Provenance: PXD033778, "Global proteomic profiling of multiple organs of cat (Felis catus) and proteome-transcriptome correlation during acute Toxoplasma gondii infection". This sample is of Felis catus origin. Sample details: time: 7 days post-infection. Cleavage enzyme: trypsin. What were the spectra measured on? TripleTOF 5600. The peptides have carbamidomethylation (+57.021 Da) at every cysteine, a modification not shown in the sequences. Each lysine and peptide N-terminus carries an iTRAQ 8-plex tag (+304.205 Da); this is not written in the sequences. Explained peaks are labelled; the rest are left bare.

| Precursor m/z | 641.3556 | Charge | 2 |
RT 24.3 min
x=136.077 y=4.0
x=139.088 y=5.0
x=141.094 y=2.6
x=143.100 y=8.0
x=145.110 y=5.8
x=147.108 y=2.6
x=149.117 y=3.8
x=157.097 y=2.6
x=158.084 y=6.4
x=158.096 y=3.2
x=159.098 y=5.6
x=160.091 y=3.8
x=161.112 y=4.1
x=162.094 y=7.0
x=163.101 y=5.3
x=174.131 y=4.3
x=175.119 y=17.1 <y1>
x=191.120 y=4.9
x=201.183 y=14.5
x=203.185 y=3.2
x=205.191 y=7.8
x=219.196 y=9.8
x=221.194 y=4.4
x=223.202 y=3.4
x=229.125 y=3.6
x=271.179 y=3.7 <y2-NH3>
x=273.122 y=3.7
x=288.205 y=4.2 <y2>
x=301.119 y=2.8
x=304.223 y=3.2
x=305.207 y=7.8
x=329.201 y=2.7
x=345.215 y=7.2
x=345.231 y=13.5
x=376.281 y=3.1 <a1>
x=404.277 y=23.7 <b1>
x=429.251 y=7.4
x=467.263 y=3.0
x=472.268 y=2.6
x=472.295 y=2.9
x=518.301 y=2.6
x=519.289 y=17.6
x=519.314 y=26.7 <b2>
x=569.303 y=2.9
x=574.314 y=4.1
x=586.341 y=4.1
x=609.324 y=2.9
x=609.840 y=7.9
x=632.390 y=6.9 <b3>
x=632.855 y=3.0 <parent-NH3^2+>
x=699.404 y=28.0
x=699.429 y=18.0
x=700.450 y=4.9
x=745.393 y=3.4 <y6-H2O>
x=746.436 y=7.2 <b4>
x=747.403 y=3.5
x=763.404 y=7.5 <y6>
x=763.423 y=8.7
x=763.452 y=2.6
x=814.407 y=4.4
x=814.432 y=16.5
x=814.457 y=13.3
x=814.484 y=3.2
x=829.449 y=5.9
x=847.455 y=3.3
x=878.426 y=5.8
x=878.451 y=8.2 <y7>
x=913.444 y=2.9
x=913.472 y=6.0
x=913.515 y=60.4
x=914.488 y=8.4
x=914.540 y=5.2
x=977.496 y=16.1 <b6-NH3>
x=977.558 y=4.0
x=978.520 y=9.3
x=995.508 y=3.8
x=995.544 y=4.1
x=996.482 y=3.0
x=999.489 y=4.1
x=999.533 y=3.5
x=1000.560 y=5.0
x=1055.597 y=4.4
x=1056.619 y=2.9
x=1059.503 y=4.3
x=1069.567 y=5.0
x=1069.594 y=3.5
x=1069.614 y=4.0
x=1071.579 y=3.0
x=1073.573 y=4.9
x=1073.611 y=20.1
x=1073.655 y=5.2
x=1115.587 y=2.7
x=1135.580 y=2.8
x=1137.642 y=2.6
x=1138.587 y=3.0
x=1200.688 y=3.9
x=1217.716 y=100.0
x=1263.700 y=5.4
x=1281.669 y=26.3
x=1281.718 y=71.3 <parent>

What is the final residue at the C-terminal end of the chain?
R (arginine).

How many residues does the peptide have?
8 residues in total.

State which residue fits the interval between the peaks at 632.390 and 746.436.
Measured gap 114.046 versus residue mass 114.043: a match to asparagine (N).

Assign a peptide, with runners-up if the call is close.
VDLNTM[Oxidation]LR
Confidence: 99%

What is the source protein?
Ig-like domain-containing protein (A0ABI7Z5P2), residues 145 to 152; it is shared, with other genes numbering 8.

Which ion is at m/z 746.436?
Identity of m/z 746.436: b4 - the first 4 residues (VDLN), charge 1+.

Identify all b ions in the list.
b1, b2, b3 and b4.